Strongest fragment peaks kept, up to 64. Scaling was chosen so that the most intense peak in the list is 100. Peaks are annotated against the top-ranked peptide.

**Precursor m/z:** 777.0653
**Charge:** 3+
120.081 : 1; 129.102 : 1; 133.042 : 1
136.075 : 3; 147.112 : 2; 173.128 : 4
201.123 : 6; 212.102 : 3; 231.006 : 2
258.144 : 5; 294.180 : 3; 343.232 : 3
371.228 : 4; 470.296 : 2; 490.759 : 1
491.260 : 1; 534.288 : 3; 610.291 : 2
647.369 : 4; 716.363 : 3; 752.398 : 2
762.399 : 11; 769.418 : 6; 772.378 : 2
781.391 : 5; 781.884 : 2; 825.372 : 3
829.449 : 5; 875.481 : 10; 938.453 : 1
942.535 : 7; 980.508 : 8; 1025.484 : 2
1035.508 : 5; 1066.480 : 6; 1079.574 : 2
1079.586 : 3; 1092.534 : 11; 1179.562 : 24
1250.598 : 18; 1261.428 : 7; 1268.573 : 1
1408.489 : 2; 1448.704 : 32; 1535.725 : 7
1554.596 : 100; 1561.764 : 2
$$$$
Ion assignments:
y1: 147.11
y5: 534.29
y6: 647.37
y7: 762.40
y8: 875.48
y9: 1035.51
y10: 1092.53
y11: 1179.56
y12: 1250.60
b2: 201.12
b3: 258.14
b4: 371.23
b5: 470.30
b8: 769.42
b10: 980.51
b11: 1079.59
y1-H2O: 129.10
y15-NH3²⁺: 772.38
b8-NH3: 752.40
a2: 173.13
a4: 343.23
immonium C(cam): 133.04
Assignment: TVGIVGNQPNVASGC[Carbamidomethyl]LDINSSVK (99%)
Molecular formula: C97H165N29O35S; Mass error: -0.1 ppm; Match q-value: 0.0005; Protein match: Propionyl-CoA carboxylase beta chain, mitochondrial (Pccb, Q99MN9); Protein positions: 353-375; Organism: Mus musculus; Measured neutral mass: 2328.174 Da; Order not shown by the fragments: T1-V2, G6-Q8, P9-N10, N19-V22

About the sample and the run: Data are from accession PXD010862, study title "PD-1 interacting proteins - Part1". Sample from Mus musculus. Sample conditions: material: CD4+ effector T cells; extract: Strep-Tactin affinity purification of PD-1 complexes. Digest: trypsin. Data were collected on Orbitrap Fusion Lumos. Multiply charged fragments may be listed at their singly charged m/z, since the data were charge-deconvoluted.